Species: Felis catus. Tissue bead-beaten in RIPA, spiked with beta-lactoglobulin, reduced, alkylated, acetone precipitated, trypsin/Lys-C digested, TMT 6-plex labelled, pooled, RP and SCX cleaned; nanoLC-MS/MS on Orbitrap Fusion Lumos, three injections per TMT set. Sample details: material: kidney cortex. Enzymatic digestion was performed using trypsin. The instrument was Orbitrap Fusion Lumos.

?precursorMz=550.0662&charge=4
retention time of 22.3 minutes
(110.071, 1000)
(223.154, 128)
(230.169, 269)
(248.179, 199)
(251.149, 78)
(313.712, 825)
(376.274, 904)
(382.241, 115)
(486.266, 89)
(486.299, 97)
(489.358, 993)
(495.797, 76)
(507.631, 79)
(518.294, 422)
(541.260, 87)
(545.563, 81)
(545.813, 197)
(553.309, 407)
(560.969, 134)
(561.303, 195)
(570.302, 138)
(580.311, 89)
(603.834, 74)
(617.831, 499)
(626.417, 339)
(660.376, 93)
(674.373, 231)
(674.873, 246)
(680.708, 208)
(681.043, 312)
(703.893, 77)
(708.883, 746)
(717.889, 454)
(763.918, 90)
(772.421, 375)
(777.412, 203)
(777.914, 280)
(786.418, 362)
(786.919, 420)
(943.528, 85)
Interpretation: [TMT6plex]-K[TMT6plex]HHEDEISHHIK[TMT6plex] (0.99)
Chemical formula: C89[13C]12H160N25[15N]3O26
Precursor error: -0.7 ppm
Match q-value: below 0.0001
Residues the ladder does not order: K1-E4
Peak assignments:
(110.071, 1000) Imm-H
(223.154, 128) HI-CO internal
(230.169, 269) cleaved tag
(248.179, 199) n/a
(251.149, 78) HI internal
(313.712, 825) y3++
(376.274, 904) y1
(382.241, 115) y4++
(486.266, 89) n/a
(486.299, 97) n/a
(489.358, 993) y2
(495.797, 76) b4++
(507.631, 79) n/a
(518.294, 422) n/a
(541.260, 87) n/a
(545.563, 81) precursor-H2O++++
(545.813, 197) precursor-NH3++++
(553.309, 407) b5++
(560.969, 134) n/a
(561.303, 195) n/a
(570.302, 138) b10+++
(580.311, 89) n/a
(603.834, 74) n/a
(617.831, 499) b6++
(626.417, 339) y3
(660.376, 93) n/a
(674.373, 231) b7++
(674.873, 246) b7++ iso1
(680.708, 208) n/a
(681.043, 312) n/a
(703.893, 77) n/a
(708.883, 746) b8-H2O++
(717.889, 454) b8++
(763.918, 90) n/a
(772.421, 375) n/a
(777.412, 203) b9-H2O++
(777.914, 280) b9-H2O++ iso1
(786.418, 362) b9++
(786.919, 420) b9++ iso1
(943.528, 85) n/a